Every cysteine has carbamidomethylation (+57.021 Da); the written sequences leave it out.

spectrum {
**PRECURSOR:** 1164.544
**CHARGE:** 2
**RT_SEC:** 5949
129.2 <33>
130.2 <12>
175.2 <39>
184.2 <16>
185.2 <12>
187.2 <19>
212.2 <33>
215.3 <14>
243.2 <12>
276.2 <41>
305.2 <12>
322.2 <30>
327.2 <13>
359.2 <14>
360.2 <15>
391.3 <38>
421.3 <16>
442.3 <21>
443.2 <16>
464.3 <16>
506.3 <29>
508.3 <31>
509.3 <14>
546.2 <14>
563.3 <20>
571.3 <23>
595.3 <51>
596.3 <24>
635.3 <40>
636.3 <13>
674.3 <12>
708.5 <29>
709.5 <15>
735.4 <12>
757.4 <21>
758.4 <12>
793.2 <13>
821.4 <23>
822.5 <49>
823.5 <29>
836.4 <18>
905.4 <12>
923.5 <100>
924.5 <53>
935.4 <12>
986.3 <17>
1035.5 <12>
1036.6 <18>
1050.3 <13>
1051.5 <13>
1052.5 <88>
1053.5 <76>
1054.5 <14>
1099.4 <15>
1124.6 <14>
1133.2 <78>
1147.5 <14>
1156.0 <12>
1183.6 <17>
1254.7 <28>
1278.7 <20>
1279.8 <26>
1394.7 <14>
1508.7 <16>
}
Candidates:
1. M(+15.99)KDDEWNDIIETNLSSVFR (50%)
2. M(+15.99)KDDEWNDILETNLSSVFR (50%)
I/L variants: identical fragment masses.
Observed mass: 2327.073 Da
Explained peaks (first sequence): 923.5 [y8], 1052.5 [y9], 924.5 [y8+i], 595.3 [y5], 822.5 [y7], 276.2 [b2], 635.3 [b5], 175.2 [y1], 391.3 [b3], 508.3 [y4], 322.2 [y2], 823.5 [y7+i], 708.5 [y6], 506.3 [b4], 596.3 [y5+i], 821.4 [b6], 1278.7 [y11], 421.3 [y3], 709.5 [y6+i], 509.3 [y4+i], 636.3 [b5+i], 1050.3 [b8], 905.4 [y8-H2O], 1035.5 [y9-NH3], 935.4 [b7], 305.2 [y2-NH3]

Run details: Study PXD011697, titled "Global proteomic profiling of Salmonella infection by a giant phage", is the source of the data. Species: Salmonella phage SPN3US. Sample conditions: material: cells; medium: M9CA medium with glucose. Digestion enzyme: trypsin. Acquisition instrument: Orbitrap Fusion Lumos. The fragment scans are low resolution (about ±0.5 m/z).